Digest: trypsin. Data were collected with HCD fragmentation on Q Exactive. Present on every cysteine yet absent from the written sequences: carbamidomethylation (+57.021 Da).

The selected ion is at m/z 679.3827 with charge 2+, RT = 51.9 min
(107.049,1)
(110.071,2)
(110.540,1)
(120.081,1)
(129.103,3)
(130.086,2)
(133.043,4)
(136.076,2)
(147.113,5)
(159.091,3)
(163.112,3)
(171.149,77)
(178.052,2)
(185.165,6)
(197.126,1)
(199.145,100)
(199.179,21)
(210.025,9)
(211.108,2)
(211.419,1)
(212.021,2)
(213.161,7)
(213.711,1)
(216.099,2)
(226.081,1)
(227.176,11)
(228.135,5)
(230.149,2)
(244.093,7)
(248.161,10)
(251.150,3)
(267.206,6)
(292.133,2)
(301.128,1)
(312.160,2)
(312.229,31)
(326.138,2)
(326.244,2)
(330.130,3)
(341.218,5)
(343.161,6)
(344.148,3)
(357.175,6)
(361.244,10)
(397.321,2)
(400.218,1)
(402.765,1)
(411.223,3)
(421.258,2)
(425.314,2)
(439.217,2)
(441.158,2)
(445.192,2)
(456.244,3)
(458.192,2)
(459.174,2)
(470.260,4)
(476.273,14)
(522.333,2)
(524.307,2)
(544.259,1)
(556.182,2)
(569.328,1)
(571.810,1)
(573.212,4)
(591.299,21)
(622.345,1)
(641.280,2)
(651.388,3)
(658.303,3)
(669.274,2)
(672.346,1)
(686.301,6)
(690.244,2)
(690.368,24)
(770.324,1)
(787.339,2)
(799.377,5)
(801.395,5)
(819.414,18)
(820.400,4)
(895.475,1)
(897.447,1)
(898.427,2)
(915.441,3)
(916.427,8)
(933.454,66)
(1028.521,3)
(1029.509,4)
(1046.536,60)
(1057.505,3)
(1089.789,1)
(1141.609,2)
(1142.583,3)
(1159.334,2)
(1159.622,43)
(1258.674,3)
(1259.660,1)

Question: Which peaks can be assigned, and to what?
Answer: b2 at 199.145, a2 at 171.149, y8 at 933.454, y9 at 1046.536, y10 at 1159.622, b3 at 312.229, y6 at 690.368, y5 at 591.299, internal-IL-CO at 199.179, y7 at 819.414, y4 at 476.273, internal-IL at 227.176, y2 at 248.161, y3 at 361.244, y8-NH3 at 916.427, internal-NE at 244.093, internal-VI at 213.161, internal-VI-CO at 185.165, internal-LNE at 357.175, internal-NEV at 343.161, internal-LN at 228.135, y1 at 147.113, internal-ILN at 341.218, y7-H2O at 801.395, internal-ILNE at 470.260, y9-NH3 at 1029.509, y1-H2O at 129.103, y8-H2O at 915.441, internal-LNEV at 456.244, y9-H2O at 1028.521, internal-EVD at 344.148, internal-VDD at 330.130, y1-NH3 at 130.086, y10-H2O at 1141.609, b4 at 425.314, internal-VIL at 326.244, y2-H2O at 230.149, internal-NEVD at 458.192, internal-EVDD at 459.174, internal-NE-CO at 216.099, internal-DDLT at 445.192, internal-EVD-H2O at 326.138, b5-NH3 at 522.333, internal-NE-H2O at 226.081

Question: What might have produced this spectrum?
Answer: {"VVILNEVDDLTK": "99%"}

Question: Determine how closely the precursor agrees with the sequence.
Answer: The calculated m/z equals 679.3823; accordingly, the error equals +0.6 ppm.